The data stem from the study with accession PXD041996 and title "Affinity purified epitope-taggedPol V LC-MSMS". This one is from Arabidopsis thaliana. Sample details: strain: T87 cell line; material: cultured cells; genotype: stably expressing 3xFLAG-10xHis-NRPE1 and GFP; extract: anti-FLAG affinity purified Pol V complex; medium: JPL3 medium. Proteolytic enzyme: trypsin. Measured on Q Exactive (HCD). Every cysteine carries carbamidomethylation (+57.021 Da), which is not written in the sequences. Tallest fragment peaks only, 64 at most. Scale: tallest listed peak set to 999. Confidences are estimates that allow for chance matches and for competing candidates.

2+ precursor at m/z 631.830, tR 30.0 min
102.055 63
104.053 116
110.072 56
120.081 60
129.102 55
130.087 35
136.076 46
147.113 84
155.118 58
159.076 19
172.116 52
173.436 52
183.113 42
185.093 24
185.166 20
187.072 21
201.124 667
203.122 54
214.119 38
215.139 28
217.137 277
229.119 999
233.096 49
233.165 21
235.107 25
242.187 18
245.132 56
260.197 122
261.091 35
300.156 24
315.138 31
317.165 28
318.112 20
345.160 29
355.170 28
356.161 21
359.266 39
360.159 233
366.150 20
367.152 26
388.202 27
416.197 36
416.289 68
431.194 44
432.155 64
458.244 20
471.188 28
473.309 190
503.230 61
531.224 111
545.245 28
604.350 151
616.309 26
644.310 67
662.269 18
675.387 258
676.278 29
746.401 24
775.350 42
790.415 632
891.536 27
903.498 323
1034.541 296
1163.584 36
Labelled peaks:
  147.11 y1
  260.20 y2
  359.27 y3
  416.29 y4
  473.31 y5
  604.35 y6
  675.39 y7
  790.42 y8
  903.50 y9
  1034.54 y10
  1163.58 y11
  229.12 b2
  360.16 b3
  129.10 y1-H2O
  130.09 y1-NH3
  242.19 y2-H2O
  201.12 a2
  159.08 int DA-CO
  187.07 int DA
  214.12 int GGV
  217.14 int MI-CO
  233.10 int EM-CO
  245.13 int MI
  261.09 int EM
  300.16 int IDA
  318.11 int DAM
  345.16 int MGGV
  431.19 int MIDA
  102.06 imm E
  104.05 imm M
What it could be:
1. VEMIDAMGGVIK 99%
Modifications: none; Monoisotopic mass: 1261.6410 Da; Matched intensity: 79%; Cleavages seen: 11 of 11; Neutral mass: 1261.645 Da; Order taken from the database: none